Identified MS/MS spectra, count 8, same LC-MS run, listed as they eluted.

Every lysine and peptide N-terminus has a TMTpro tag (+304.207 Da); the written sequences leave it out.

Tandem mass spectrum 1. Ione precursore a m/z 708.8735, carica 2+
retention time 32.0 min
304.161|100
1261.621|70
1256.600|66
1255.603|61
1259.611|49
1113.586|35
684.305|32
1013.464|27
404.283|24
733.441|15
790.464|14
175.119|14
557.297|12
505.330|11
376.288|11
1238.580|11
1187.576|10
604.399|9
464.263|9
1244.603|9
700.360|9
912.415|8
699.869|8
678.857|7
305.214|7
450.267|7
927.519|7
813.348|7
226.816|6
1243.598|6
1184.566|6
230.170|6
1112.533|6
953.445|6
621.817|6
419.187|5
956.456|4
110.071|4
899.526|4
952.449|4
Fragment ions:
- 175.119: y1
- 304.161: y2
- 419.187: y3
- 684.305: y6
- 813.348: y7
- 912.415: y8
- 1013.464: y9
- 404.283: b1
- 505.330: b2
- 604.399: b3
- 733.441: b4
- 790.464: b5
- 927.519: b6
- 464.263: b6^2
- 1113.586: b8
- 557.297: b8^2
- 621.817: b9^2
- 376.288: a1
- 899.526: a6
- 699.869: precursor-H2O^2
- 700.360: precursor-NH3^2
- 110.071: imm H
- 305.214: tag ion
Candidate: VTVEGHADER [near certain]
Residues the ladder does not order: none

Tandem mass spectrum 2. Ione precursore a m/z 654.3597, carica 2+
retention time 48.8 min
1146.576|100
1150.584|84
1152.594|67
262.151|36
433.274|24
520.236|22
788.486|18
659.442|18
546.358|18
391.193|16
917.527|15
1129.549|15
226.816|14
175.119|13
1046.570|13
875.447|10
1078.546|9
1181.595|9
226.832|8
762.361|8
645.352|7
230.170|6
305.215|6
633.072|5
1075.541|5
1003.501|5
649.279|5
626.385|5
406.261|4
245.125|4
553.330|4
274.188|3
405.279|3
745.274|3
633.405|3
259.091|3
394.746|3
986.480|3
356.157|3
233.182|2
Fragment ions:
- 175.119: y1
- 262.151: y2
- 391.193: y3
- 520.236: y4
- 649.279: y5
- 762.361: y6
- 875.447: y7
- 433.274: b1
- 546.358: b2
- 659.442: b3
- 788.486: b4
- 917.527: b5
- 1046.570: b6
- 245.125: y2-NH3
- 405.279: a1
- 645.352: precursor-H2O^2
- 305.215: tag ion
Candidate: QLLEEESR [near certain]
Residues the ladder does not order: none

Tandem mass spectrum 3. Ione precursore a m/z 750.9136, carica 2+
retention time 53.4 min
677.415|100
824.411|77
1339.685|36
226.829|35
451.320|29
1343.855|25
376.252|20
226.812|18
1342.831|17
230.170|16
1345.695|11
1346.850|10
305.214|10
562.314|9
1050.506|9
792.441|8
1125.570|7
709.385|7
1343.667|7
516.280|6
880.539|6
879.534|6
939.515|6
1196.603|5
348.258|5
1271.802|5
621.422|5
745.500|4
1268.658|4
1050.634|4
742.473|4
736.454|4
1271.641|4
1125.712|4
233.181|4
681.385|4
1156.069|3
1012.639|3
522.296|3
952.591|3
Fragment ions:
- 451.320: y1
- 677.415: y3
- 792.441: y4
- 939.515: y5
- 1125.570: y7
- 376.252: b1
- 562.314: b3
- 709.385: b4
- 824.411: b5
- 1050.506: b7
- 348.258: a1
- 681.385: a4
- 305.214: tag ion
Candidate: AGEFDPEK [near certain]
Residues the ladder does not order: G2-E3, P6-E7

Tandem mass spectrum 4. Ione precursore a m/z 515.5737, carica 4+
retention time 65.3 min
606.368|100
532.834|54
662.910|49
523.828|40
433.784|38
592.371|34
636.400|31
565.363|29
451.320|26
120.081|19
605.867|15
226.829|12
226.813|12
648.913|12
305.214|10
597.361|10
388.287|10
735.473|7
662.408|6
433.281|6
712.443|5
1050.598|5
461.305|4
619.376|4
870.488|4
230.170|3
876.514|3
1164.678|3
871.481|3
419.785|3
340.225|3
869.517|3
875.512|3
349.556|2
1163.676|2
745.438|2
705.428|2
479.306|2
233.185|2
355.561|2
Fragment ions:
- 451.320: y1
- 565.363: y2
- 636.400: y3
- 735.473: y4
- 597.361: y8^2
- 433.784: b2^2
- 532.834: b4^2
- 606.368: b5^2
- 662.910: b6^2
- 712.443: b7^2
- 619.376: y3-NH3
- 523.828: b4-H2O^2
- 120.081: imm F
- 305.214: tag ion
Candidate: EKPTFLVANK [near certain]
Residues the ladder does not order: E1-K2, P3-T4

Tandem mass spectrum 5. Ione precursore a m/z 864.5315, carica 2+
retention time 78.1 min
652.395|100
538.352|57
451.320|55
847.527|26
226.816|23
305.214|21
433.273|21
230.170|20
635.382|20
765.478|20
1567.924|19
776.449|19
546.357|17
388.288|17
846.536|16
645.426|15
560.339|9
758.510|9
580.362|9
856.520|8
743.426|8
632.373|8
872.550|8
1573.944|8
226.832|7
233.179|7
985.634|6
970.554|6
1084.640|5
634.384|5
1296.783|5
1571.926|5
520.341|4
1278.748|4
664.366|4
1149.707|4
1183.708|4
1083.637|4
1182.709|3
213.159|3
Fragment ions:
- 451.320: y1
- 580.362: y2
- 743.426: y3
- 970.554: y5
- 1083.637: y6
- 1182.709: y7
- 433.273: b1
- 546.357: b2
- 645.426: b3
- 758.510: b4
- 872.550: b5
- 985.634: b6
- 305.214: tag ion
- 1183.708: y7 13C
Candidate: QIVLNLYEK [near certain]
Residues the ladder does not order: none

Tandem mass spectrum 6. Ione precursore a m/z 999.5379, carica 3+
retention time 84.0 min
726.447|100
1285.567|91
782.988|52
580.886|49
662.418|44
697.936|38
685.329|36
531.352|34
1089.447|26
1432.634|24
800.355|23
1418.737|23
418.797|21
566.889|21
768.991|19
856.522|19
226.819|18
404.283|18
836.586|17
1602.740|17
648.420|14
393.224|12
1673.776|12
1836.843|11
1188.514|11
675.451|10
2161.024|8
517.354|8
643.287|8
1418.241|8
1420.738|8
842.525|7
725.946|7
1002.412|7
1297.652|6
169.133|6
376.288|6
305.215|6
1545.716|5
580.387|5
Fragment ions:
- 393.224: y3
- 685.329: y5
- 800.355: y6
- 1002.412: y8
- 1089.447: y9
- 1188.514: y10
- 1285.567: y11
- 643.287: y11^2
- 1432.634: y12
- 1545.716: y13
- 1602.740: y14
- 1673.776: y15
- 1836.843: y16
- 2161.024: y19
- 404.283: b1
- 836.586: b2
- 418.797: b2^2
- 531.352: b4^2
- 580.886: b5^2
- 662.418: b6^2
- 697.936: b7^2
- 726.447: b8^2
- 782.988: b9^2
- 856.522: b10^2
- 376.288: a1
- 305.215: tag ion
Candidate: VKPQVYAGLFPVSSDDYEAFR [near certain]
Residues the ladder does not order: P3-Q4, S14-D15, Y17-E18, A19-R21

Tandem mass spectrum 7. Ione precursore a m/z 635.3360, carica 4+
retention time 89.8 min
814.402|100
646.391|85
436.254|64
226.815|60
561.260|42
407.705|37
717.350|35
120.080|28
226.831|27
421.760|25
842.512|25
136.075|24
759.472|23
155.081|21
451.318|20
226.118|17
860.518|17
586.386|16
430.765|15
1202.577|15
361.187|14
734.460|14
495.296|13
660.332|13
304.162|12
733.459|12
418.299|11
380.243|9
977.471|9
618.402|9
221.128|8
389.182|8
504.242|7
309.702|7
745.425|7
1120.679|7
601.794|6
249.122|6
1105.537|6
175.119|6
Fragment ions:
- 175.119: y1
- 304.162: y2
- 504.242: y4
- 561.260: y5
- 660.332: y6
- 717.350: y7
- 814.402: y8
- 407.705: y8^2
- 977.471: y9
- 1105.537: y11
- 1202.577: y12
- 601.794: y12^2
- 436.254: b1
- 646.391: b3
- 759.472: b4
- 860.518: b5
- 1120.679: b7
- 842.512: b5-H2O
- 618.402: a3
- 155.081: internal-PG
- 221.128: internal-TF-CO
- 226.118: internal-PGA
- 249.122: internal-TF
- 389.182: internal-PGAY
- 120.080: imm F
- 136.075: imm Y
Candidate: MPIITFIDTPGAYPGVGAEER [near certain]
Residues the ladder does not order: P2-I3, F6-I7, D8-T9, G11-A12, A18-E19

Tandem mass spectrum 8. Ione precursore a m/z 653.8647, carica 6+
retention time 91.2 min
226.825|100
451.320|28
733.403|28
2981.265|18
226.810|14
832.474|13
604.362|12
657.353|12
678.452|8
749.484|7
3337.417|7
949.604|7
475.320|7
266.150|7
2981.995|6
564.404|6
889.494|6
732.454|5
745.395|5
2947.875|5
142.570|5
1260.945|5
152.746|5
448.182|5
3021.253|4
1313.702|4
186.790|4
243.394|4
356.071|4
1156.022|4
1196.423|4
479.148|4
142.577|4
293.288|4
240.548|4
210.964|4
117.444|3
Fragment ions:
- 451.320: y1
- 564.404: y2
- 678.452: y3
- 749.484: y4
- 949.604: y6
- 475.320: b2
- 604.362: b3
- 733.403: b4
- 832.474: b5
- 889.494: b6
- 1313.702: b10
- 732.454: y4-NH3
Candidate: GIEEVGPNNVPYIVATITSNSAGGQPVSLANLK [very likely]
Residues the ladder does not order: G1-I2, P7-V10, P11-V27, S28-L29

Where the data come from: Protease used: trypsin. The instrument used was Orbitrap Fusion Lumos.